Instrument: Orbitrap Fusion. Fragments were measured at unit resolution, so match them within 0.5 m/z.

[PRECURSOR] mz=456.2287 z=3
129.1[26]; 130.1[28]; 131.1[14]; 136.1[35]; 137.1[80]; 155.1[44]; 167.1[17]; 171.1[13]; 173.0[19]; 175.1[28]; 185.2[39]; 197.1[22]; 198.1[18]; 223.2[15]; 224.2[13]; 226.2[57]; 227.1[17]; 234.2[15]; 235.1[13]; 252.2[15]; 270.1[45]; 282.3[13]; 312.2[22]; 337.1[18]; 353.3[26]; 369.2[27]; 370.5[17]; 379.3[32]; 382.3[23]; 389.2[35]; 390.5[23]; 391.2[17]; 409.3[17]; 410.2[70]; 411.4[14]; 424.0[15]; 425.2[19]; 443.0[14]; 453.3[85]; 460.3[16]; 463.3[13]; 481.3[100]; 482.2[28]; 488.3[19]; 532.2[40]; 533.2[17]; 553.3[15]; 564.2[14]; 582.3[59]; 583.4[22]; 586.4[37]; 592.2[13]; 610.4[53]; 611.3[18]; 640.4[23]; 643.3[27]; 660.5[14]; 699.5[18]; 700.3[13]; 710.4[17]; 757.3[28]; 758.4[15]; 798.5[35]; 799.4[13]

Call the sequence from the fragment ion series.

The neutral mass calculated from the precursor m/z 456.2287 and charge 3+ is 1365.664 Da.

With water plus a proton (19.018) as the starting point, the y ladder from the C-terminus reads:
y? 155.1: +136.1 = an unassigned stretch
y? 270.1: +115.0 = D
y? 369.2: +99.1 = V
y? 532.2: +163.0 = Y
y? 660.5: +128.3 = K/Q
y? 757.3: +96.8 = P
Intact peptide (MH+) less the final y ion: 609.4 = an unassigned stretch

Series: b; read from: N-terminus; start: a proton (1.007):
b? 410.2: +409.2 = an unassigned stretch
b? 481.3: +71.1 = A
b? 610.4: +129.1 = E

From these steps alone: [gap 409.2]AEP(K/Q)YVD[gap 136.1].

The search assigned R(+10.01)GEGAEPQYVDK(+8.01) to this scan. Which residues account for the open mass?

Gap 409.2 -> R(+10.01)GEG (409.195)
Gap 136.1 -> K(+8.01) (136.109)
Peptide mass: 1365.664 Da (calculated).

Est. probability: 0.99
Fragment annotation:
* 136.1 = immonium Y
* 137.1 = y1-H2O
* 155.1 = y1
* 185.2 = y3(2+)
* 252.2 = y2-H2O
* 270.1 = y2
* 369.2 = y3
* 379.3 = y6(2+)
* 409.3 = b8-H2O(2+)
* 410.2 = b4
* 411.4 = b4 iso1
* 481.3 = b5
* 482.2 = b5 iso1
* 532.2 = y4
* 533.2 = y4 iso1
* 610.4 = b6
* 611.3 = b6 iso1
* 643.3 = y5-NH3
* 660.5 = y5
* 757.3 = y6
* 758.4 = y6 iso1